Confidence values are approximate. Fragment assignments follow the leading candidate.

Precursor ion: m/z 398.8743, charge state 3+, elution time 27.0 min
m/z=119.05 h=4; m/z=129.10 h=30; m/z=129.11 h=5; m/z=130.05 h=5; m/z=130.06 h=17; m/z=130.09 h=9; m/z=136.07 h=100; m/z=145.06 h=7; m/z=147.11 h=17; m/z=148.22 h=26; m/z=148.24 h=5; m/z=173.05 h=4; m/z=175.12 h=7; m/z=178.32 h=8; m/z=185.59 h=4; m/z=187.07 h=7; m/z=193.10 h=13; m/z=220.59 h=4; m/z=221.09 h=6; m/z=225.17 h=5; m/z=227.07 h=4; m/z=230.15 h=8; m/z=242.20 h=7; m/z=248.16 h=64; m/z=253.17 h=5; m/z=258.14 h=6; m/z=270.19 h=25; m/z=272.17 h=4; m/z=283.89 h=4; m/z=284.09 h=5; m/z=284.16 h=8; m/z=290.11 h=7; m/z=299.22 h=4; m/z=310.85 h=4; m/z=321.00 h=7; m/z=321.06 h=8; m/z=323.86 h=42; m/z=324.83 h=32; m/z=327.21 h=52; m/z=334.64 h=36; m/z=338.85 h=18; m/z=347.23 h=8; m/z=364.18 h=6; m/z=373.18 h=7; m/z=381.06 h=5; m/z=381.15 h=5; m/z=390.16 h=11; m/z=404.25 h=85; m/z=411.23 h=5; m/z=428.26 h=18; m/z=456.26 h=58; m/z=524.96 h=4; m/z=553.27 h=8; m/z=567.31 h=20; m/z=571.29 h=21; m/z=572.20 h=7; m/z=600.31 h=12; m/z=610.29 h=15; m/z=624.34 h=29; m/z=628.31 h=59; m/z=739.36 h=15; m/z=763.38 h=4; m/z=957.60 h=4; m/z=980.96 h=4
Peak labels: 136.07 [imm. Y], 404.25 [y(4)], 248.16 [y(2)], 628.31 [b(6)], 456.26 [b(4)], 327.21 [b(3)], 129.10 [y(1)-H2O], 624.34 [y(6)], 270.19 [b(2)], 571.29 [b(5)], 567.31 [y(5)], 428.26 [a(4)], 147.11 [y(1)], 610.29 [b(6)-H2O], 739.36 [y(7)], 193.10 [internal GY-CO], 600.31 [a(6)], 130.09 [y(1)-NH3], 347.23 [y(3)], 284.16 [y(5)++], 553.27 [b(5)-H2O], 230.15 [y(2)-H2O], 145.06 [internal N[Deamidated]G-CO], 242.20 [a(2)], 187.07 [internal GE], 258.14 [internal GVT], 221.09 [internal GY], 129.11 [a(1)], 253.17 [b(2)-NH3], 299.22 [a(3)], 173.05 [internal N[Deamidated]G]
Proposed sequence: RLGEN[Deamidated]GYGVTK
Confidence: 99%
Monoisotopic mass: 1193.6041 Da | Precursor mass error: -2.5 ppm

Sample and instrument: Organisms in this study: Yarrowia lipolytica and Rhodotorula toruloides. The sample: strain: IFO0880; material: cells; method: label-free data-dependent acquisition, Orbitrap Fusion Lumos. Proteins were subjected to digestion with trypsin. The method of fragmentation was HCD.